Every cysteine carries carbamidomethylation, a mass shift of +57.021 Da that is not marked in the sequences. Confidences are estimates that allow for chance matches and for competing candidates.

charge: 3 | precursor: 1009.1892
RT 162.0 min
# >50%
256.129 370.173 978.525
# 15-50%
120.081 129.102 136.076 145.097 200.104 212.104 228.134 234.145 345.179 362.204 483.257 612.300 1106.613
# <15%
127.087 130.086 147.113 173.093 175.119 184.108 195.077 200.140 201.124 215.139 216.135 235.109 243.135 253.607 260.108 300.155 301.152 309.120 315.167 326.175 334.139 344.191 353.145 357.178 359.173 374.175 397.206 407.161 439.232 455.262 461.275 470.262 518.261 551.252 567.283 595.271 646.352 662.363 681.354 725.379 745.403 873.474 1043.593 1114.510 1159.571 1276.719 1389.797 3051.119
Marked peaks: y1 147.113, y2 234.145, y3 362.204, y4 461.275, y6 681.354, y9 978.525, y10 1106.613, y12 1276.719, y13 1389.797, b2 256.129, b3 370.173, b4 483.257, b5 612.300, b6 725.379, y1-H2O 129.102, y1-NH3 130.086, y2-H2O 216.135, y3-H2O 344.191, y3-NH3 345.179, y3-NH3 2+ 173.093, b3-NH3 353.145, b5-NH3 595.271, a2 228.134, a4 455.262, AQ internal 200.104, SL internal 201.124, LT internal 215.139, IE internal 243.135, ADL internal 300.155, TAQ internal 301.152, VQS internal 315.167, DFA internal 334.139, NIE internal 357.178, NIEL internal 470.262, PSLGY internal 518.261, F immonium 120.081, Y immonium 136.076
Top hit: [Delta:H(2)C(2)]-TQNIELTAQYDFADLGIKPSLGYVQSK
Est. probability: 0.85
Bond coverage: 14 of 26 | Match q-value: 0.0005 | Order not fixed by the main ion series: T1-Q2, T7-D14, G16-I17, P19-L21, G22-Y23

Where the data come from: Species in the dataset: Candida albicans and Proteus mirabilis HI4320. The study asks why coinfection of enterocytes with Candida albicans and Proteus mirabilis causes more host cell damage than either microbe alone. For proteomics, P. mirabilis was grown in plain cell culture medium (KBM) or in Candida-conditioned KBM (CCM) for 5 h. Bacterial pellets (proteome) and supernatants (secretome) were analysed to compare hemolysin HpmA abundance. Recorded for this sample: strain: HI4320; medium: KBM cell culture medium; treatment: none (unconditioned medium); time: 5 h. Enzymatic digestion was performed using trypsin. The mass spectrometer used for acquisition was Q Exactive HF.